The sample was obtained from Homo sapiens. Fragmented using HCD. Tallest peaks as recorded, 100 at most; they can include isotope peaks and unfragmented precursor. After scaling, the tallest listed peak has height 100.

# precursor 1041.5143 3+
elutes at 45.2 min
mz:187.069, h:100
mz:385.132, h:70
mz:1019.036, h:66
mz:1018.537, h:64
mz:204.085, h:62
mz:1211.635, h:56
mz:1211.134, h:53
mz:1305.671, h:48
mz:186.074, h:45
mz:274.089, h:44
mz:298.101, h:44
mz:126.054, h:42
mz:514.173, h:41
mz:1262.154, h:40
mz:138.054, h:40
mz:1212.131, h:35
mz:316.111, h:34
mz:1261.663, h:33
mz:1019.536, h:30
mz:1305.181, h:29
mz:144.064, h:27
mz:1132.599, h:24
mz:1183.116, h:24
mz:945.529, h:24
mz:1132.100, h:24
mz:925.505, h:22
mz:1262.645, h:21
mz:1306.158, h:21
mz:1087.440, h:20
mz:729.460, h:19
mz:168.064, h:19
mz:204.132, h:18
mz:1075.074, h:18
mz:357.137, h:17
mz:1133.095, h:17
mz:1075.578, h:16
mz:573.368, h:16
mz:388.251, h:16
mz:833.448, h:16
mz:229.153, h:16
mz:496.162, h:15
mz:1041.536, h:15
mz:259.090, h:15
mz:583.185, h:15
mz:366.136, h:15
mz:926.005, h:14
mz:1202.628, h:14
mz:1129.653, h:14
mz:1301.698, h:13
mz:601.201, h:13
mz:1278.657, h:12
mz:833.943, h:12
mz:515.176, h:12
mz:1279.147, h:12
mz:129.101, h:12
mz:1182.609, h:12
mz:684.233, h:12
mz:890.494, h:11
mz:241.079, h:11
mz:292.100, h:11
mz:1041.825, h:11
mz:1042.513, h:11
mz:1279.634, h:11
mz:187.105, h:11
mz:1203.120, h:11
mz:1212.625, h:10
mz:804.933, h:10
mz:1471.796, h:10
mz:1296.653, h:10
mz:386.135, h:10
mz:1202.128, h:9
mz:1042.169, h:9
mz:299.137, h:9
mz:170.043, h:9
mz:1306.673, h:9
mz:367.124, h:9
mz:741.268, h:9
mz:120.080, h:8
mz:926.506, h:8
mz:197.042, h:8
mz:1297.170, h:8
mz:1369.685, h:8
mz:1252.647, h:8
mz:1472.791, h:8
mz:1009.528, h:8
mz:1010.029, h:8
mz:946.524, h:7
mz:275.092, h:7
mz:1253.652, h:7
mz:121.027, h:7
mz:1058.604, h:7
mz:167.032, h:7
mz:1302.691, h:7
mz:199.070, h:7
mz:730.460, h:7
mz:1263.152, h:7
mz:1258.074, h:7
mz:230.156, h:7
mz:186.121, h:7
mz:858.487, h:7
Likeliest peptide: [-17.0265]-QSGEESTGTNIGEALGHGLGDALSEGVGKAIGK (very high, 99%)
Modified residues: cyclisation to pyroglutamate on the N-terminus | Theoretical neutral mass: 3121.5164 Da | Error: +1.5 ppm | Intensity explained: 69% | Backbone bonds with an ion: 22 of 32 | Organism: Homo sapiens | Observed mass: 3121.521 Da | Residues whose order the peaks leave open: Q1-S2, G3-E4, G12-E13, A14-L15, G18-L19, G20-D21, G26-V27, G28-K29, A30-I31, G32-K33
Explained peaks:
  187.069 int GE
  385.132 b4
  1019.036 y22^2 M+1
  1018.537 y22^2
  1211.635 y26^2 M+1
  1211.134 y26^2
  298.101 int GEE-18
  514.173 b5
  1262.154 y27^2 M+1
  1212.131 y26^2 M+2
  316.111 int GEE
  1261.663 y27^2
  1019.536 y22^2 M+2
  1305.181 y28^2
  1132.599 y24^2 M+1
  1183.116 y25^2 M+1
  945.529 y10
  1132.100 y24^2
  925.505 y20^2
  1087.440 b11
  729.460 y8
  204.132 y2
  1075.074 y23^2
  357.137 a4
  1133.095 y24^2 M+2
  1075.578 y23^2 M+1
  573.368 y6
  388.251 y4
  833.448 y18^2
  496.162 b5-18
  259.090 int EE
  583.185 b6-18
  926.005 y20^2 M+1
  1202.628 y26-18^2 M+1
  1129.653 y12
  1301.698 y14
  601.201 b6
  833.943 y18^2 M+1
  515.176 b5 M+1
  129.101 y1-18
  1182.609 y25^2
  684.233 b7-18
  241.079 int EE-18
  187.105 y2-17
  1203.120 y26-18^2 M+2
  1212.625 y26^2 M+3
  804.933 y17^2
  1471.796 y16
  1296.653 y28-17^2
  386.135 b4 M+1
  1202.128 y26-18^2
  367.124 b4-18
  741.268 b8-18
  926.506 y20^2 M+2
  1369.685 y29^2
  1252.647 y27-18^2
  1472.791 y16 M+1
  1009.528 y22-18^2
  1010.029 y22-18^2 M+1
  946.524 y10 M+1
  1058.604 y11
  1302.691 y14 M+1
  199.070 b2
  730.460 y8 M+1
  186.121 y2-18
  858.487 y9